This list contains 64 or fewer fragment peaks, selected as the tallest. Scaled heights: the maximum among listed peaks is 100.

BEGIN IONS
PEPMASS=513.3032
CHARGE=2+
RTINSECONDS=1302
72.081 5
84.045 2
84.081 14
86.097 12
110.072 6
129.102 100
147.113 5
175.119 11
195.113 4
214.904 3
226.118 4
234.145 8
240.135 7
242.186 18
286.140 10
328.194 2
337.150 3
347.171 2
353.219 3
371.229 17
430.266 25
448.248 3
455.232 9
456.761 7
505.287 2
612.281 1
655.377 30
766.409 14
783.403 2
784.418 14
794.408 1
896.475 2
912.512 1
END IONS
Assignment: LKEPQPVSK (confidence 99%)
Monoisotopic mass: 1024.5917 Da | Precursor mass error: +0.1 ppm | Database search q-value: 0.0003 | Order not fixed by the main ion series: P4-Q5, P6-V7
Marked peaks:
| m/z | ion |
|---|---|
| 129.102 | y1-18 |
| 655.377 | y6 |
| 430.266 | y4 |
| 242.186 | b2 |
| 371.229 | b3 |
| 84.081 | K-17 immonium |
| 784.418 | y7 |
| 766.409 | y7-18 |
| 86.097 | L/I immonium |
| 234.145 | y2 |
| 456.761 | y8^2+ |
| 147.113 | y1 |
| 72.081 | V immonium |
| 226.118 | PQ internal |
| 353.219 | b3-18 |
| 448.248 | y8-17^2+ |
| 328.194 | y6^2+ |
| 84.045 | E-18 immonium |
| 912.512 | y8 |

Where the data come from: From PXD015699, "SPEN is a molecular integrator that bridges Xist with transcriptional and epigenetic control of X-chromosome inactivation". Sample source (organism): Mus musculus. The sample: material: nuclear extract; extract: GFP-trap immunoprecipitate. Proteolysis was carried out with trypsin. Acquisition: HCD on Q Exactive HF-X.